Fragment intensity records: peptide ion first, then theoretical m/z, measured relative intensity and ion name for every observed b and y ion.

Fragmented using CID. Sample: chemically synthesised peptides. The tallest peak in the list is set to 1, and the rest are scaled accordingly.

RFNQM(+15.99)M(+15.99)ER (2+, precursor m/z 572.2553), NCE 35
> 175.119 0.36 [y1]
> 273.643 0.08 [b4++]
> 304.162 0.16 [y2]
> 304.177 0.16 [b2]
> 418.220 0.10 [b3]
> 420.671 0.05 [y6++]
> 420.678 0.05 [b6++]
> 451.197 0.10 [y3]
> 485.199 0.20 [b7++]
> 494.205 0.97 [y7++]
> 546.278 0.87 [b4]
> 598.232 0.06 [y4]
> 693.314 0.56 [b5]
> 726.291 0.54 [y5]
> 840.334 0.23 [y6]
> 840.349 0.23 [b6]
> 969.392 1.00 [b7]
> 987.402 0.30 [y7]

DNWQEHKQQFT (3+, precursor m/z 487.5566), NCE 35
> 230.077 0.18 [b2]
> 267.134 0.05 [y2]
> 326.177 0.01 [y5++]
> 394.706 0.02 [y6++]
> 395.193 0.06 [y3]
> 405.662 0.04 [b6++]
> 416.156 0.06 [b3]
> 459.227 0.15 [y7++]
> 523.251 0.20 [y4]
> 523.257 0.20 [y8++]
> 533.739 0.02 [b8++]
> 544.215 0.02 [b4]
> 597.768 0.15 [b9++]
> 616.296 1.00 [y9++]
> 651.346 0.04 [y5]
> 671.302 0.52 [b10++]
> 673.258 0.05 [b5]
> 673.318 0.05 [y10++]
> 788.405 0.01 [y6]
> 810.317 0.01 [b6]
> 917.448 0.01 [y7]
> 938.411 0.01 [b7]
> 1045.506 0.01 [y8]

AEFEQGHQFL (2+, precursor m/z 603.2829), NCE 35
> 201.087 0.05 [b2]
> 279.170 0.04 [y2]
> 301.158 0.02 [y5++]
> 348.155 0.04 [b3]
> 365.188 0.01 [y6++]
> 400.172 0.01 [b7++]
> 407.229 0.03 [y3]
> 429.709 0.01 [y7++]
> 464.201 0.02 [b8++]
> 477.198 0.09 [b4]
> 503.243 0.32 [y8++]
> 537.736 1.00 [b9++]
> 544.288 0.03 [y4]
> 605.257 0.01 [b5]
> 662.278 0.01 [b6]
> 729.368 0.10 [y6]
> 799.337 0.03 [b7]
> 858.410 0.09 [y7]
> 927.396 0.07 [b8]
> 1005.479 0.09 [y8]
> 1074.464 0.08 [b9]
> 1134.521 0.01 [y9]

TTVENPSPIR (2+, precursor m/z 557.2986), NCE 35
> 175.119 0.04 [y1]
> 203.103 0.07 [b2]
> 285.174 0.02 [y5++]
> 288.203 0.01 [y2]
> 302.171 0.03 [b3]
> 342.195 0.02 [y6++]
> 385.256 0.19 [y3]
> 406.717 0.01 [y7++]
> 431.214 0.14 [b4]
> 456.251 0.26 [y8++]
> 472.288 0.08 [y4]
> 506.775 0.03 [y9++]
> 545.257 0.20 [b5]
> 569.341 1.00 [y5]
> 642.309 0.03 [b6]
> 683.383 0.51 [y6]
> 729.341 0.06 [b7]
> 812.426 0.42 [y7]
> 826.394 0.01 [b8]
> 911.495 0.38 [y8]
> 939.478 0.04 [b9]
> 1012.542 0.01 [y9]

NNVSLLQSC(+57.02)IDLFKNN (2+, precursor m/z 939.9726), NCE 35
> 328.162 0.15 [b3]
> 375.199 0.62 [y3]
> 415.194 0.05 [b4]
> 512.250 0.04 [y8++]
> 522.267 0.42 [y4]
> 528.278 0.08 [b5]
> 555.766 0.02 [y9++]
> 635.351 0.25 [y5]
> 641.362 0.25 [b6]
> 676.337 0.02 [y11++]
> 750.378 0.70 [y6]
> 769.420 0.21 [b7]
> 776.395 0.04 [y13++]
> 816.924 0.08 [b14++]
> 825.930 0.14 [y14++]
> 856.452 0.24 [b8]
> 863.462 0.13 [y7]
> 873.946 0.32 [b15++]
> 1016.483 0.11 [b9]
> 1023.493 0.22 [y8]
> 1110.525 0.60 [y9]
> 1129.567 0.37 [b10]
> 1238.583 0.37 [y10]
> 1244.594 0.29 [b11]
> 1351.667 0.41 [y11]
> 1357.678 0.44 [b12]
> 1464.752 0.13 [y12]
> 1504.746 1.00 [b13]
> 1551.784 0.36 [y13]
> 1632.841 0.19 [b14]
> 1650.852 0.04 [y14]

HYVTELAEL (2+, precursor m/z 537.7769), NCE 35
> 251.126 0.01 [b4++]
> 261.145 0.08 [y2]
> 301.130 0.01 [b2]
> 332.182 0.04 [y3]
> 372.190 0.04 [b6++]
> 400.198 0.01 [b3]
> 407.708 0.38 [b7++]
> 445.266 0.07 [y4]
> 472.230 1.00 [b8++]
> 501.246 0.02 [b4]
> 574.308 0.01 [y5]
> 630.288 0.06 [b5]
> 675.356 0.01 [y6]
> 743.372 0.19 [b6]
> 774.424 0.01 [y7]
> 814.409 0.38 [b7]
> 937.488 0.01 [y8]
> 943.452 0.33 [b8]

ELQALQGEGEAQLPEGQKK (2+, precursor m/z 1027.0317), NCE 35
> 371.193 0.04 [b3]
> 403.266 0.01 [y3]
> 442.230 0.06 [b4]
> 460.288 0.12 [y4]
> 555.314 0.10 [b5]
> 564.306 0.01 [y10++]
> 589.330 0.04 [y5]
> 657.338 0.01 [y12++]
> 683.372 0.05 [b6]
> 686.383 1.00 [y6]
> 740.394 0.05 [b7]
> 749.878 0.06 [y14++]
> 799.467 0.31 [y7]
> 806.420 0.09 [y15++]
> 841.939 0.23 [y16++]
> 869.436 0.07 [b8]
> 905.968 0.10 [y17++]
> 926.458 0.05 [b9]
> 927.526 0.12 [y8]
> 953.979 0.01 [b18++]
> 962.510 0.10 [y18++]
> 998.563 0.33 [y9]
> 1055.500 0.08 [b10]
> 1126.537 0.09 [b11]
> 1127.605 0.10 [y10]
> 1184.627 0.44 [y11]
> 1254.596 0.12 [b12]
> 1313.670 0.09 [y12]
> 1367.680 0.29 [b13]
> 1370.691 0.54 [y13]
> 1464.733 0.02 [b14]
> 1498.750 0.14 [y14]
> 1593.776 0.03 [b15]
> 1611.834 0.06 [y15]
> 1650.797 0.01 [b16]
> 1682.871 0.03 [y16]
> 1778.856 0.01 [b17]
> 1810.929 0.01 [y17]
> 1906.950 0.01 [b18]

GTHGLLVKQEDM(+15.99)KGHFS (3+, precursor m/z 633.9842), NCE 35
> 224.103 0.01 [y4++]
> 253.118 0.08 [y2]
> 288.150 0.01 [y5++]
> 290.166 0.01 [b6++]
> 296.135 0.07 [b3]
> 353.157 0.06 [b4]
> 361.668 0.10 [y6++]
> 390.177 0.01 [y3]
> 403.748 0.02 [b8++]
> 419.182 0.02 [y7++]
> 447.199 0.05 [y4]
> 466.241 0.10 [b5]
> 467.777 0.03 [b9++]
> 483.703 0.01 [y8++]
> 532.298 0.07 [b10++]
> 547.732 0.09 [y9++]
> 575.294 0.29 [y5]
> 579.325 0.17 [b6]
> 589.812 0.44 [b11++]
> 611.780 0.14 [y10++]
> 661.314 0.17 [y11++]
> 663.330 0.02 [b12++]
> 678.393 0.17 [b7]
> 717.856 0.14 [y12++]
> 722.329 0.29 [y6]
> 727.377 0.04 [b13++]
> 755.888 0.04 [b14++]
> 774.398 0.20 [y13++]
> 802.909 1.00 [y14++]
> 806.488 0.09 [b8]
> 824.417 0.27 [b15++]
> 837.356 0.07 [y7]
> 871.438 0.12 [y15++]
> 897.951 0.01 [b16++]
> 934.547 0.01 [b9]
> 966.399 0.08 [y8]
> 1063.589 0.01 [b10]
> 1094.457 0.03 [y9]
> 1178.616 0.06 [b11]
> 1222.552 0.01 [y10]
> 1321.620 0.01 [y11]
> 1510.768 0.01 [b14]

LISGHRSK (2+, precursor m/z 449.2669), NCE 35
> 147.113 0.03 [y1]
> 227.175 0.19 [b2]
> 234.145 0.02 [y2]
> 264.156 0.02 [y4++]
> 292.667 0.01 [y5++]
> 314.207 0.05 [b3]
> 336.183 0.82 [y6++]
> 371.229 0.02 [b4]
> 376.214 0.04 [b7++]
> 390.246 0.05 [y3]
> 392.725 0.25 [y7++]
> 508.288 0.03 [b5]
> 527.305 0.07 [y4]
> 584.326 0.11 [y5]
> 664.389 0.04 [b6]
> 671.358 1.00 [y6]
> 751.421 0.10 [b7]
> 784.442 0.02 [y7]

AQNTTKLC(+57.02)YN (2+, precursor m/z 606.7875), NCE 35
> 200.103 0.20 [b2]
> 296.124 0.32 [y2]
> 314.146 0.09 [b3]
> 349.171 0.02 [y5++]
> 379.214 0.03 [b7++]
> 415.194 0.18 [b4]
> 450.218 0.05 [y7++]
> 456.155 0.27 [y3]
> 459.229 0.08 [b8++]
> 507.240 0.12 [y8++]
> 516.241 0.16 [b5]
> 540.761 0.53 [b9++]
> 569.239 0.37 [y4]
> 571.269 0.25 [y9++]
> 644.336 0.19 [b6]
> 697.334 0.35 [y5]
> 757.420 0.39 [b7]
> 798.381 0.58 [y6]
> 899.429 0.38 [y7]
> 917.451 0.62 [b8]
> 1013.472 1.00 [y8]
> 1080.514 0.31 [b9]
> 1141.531 0.01 [y9]

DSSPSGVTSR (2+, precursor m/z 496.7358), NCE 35
> 175.119 0.22 [y1]
> 203.066 0.05 [b2]
> 260.148 0.01 [y5++]
> 262.151 0.19 [y2]
> 290.098 0.05 [b3]
> 352.190 0.61 [y7++]
> 363.199 0.22 [y3]
> 387.151 1.00 [b4]
> 395.706 0.32 [y8++]
> 439.222 0.05 [y9++]
> 462.267 0.09 [y4]
> 474.183 0.17 [b5]
> 519.289 0.13 [y5]
> 531.205 0.02 [b6]
> 606.321 0.06 [y6]
> 630.273 0.19 [b7]
> 703.373 0.60 [y7]
> 731.321 0.04 [b8]
> 790.405 0.13 [y8]
> 818.353 0.10 [b9]
> 877.437 0.01 [y9]